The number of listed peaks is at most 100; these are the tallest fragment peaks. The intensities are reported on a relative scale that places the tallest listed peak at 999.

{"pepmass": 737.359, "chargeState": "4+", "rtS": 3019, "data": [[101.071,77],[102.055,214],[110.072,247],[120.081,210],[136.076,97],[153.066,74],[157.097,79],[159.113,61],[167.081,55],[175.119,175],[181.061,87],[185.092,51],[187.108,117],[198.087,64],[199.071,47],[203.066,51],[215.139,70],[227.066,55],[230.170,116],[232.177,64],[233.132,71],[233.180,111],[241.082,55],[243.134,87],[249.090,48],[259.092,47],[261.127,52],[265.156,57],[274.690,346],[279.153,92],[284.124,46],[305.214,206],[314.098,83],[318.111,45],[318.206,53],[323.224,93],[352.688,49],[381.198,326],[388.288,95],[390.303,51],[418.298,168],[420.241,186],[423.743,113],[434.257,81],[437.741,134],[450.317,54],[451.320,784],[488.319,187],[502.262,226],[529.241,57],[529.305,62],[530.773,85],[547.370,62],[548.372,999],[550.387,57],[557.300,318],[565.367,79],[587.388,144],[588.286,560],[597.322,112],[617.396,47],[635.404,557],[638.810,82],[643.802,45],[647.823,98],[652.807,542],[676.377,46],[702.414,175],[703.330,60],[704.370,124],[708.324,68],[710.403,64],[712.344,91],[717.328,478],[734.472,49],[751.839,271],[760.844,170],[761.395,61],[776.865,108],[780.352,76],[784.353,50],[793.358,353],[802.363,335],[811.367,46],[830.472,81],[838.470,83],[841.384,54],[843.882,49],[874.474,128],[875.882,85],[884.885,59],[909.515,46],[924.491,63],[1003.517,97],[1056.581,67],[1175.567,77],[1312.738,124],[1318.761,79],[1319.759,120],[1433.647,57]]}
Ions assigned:
mz,ion
451.320,y1
548.372,y2
274.690,y2++
635.404,y3
318.206,y3++
734.472,y4
420.241,b1
557.300,b2
279.153,b2++
704.370,b3
352.688,b3++
761.395,b4
381.198,b4++
874.474,b5
437.741,b5++
1003.517,b6
502.262,b6++
530.773,b7++
1175.567,b8
588.286,b8++
652.807,b9++
1433.647,b10
717.328,b10++
760.844,b11++
811.367,b12++
884.885,b13++
617.396,y3-H2O
643.802,b9-H2O++
708.324,b10-H2O++
751.839,b11-H2O++
802.363,b12-H2O++
875.882,b13-H2O++
529.305,a2
676.377,a3
157.097,int. SP-CO
159.113,int. SV-CO
167.081,int. SP-H2O
185.092,int. SP
187.108,int. SV
203.066,int. DS
215.139,int. LE-CO
233.132,int. M(+15.99)L-CO
241.082,int. EE-H2O
243.134,int. LE
249.090,int. TM(+15.99)
259.092,int. EE
261.127,int. M(+15.99)L
102.055,imm(E)
110.072,imm(H)
120.081,imm(F)
305.214,cleaved tag
Proposed peptides:
#1 (+304.21)-DHFGLEGDEESTM(+15.99)LEDSVSPK(+304.21) [0.99]
Modified residues: a TMTpro tag on the N-terminus, oxidation on M13 and a TMTpro tag on K21; Formula: C113[13C]14H198N26[15N]4O47S; Calculated monoisotopic mass: 2945.4097 Da; Share of listed intensity explained: 67%; Bonds covered: 17 of 20; Protein match: Talin-1 (TLN1, Q9Y490); Measured neutral mass: 2945.407 Da; Order not shown by the fragments: L14-S17

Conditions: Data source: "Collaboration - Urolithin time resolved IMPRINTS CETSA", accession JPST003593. In terms of species, the sample is from Homo sapiens. Experimental condition: strain: HEK293; material: cells; fraction: 2. Proteolysis was carried out with trypsin. Acquisition details: instrument Q Exactive, fragmentation HCD.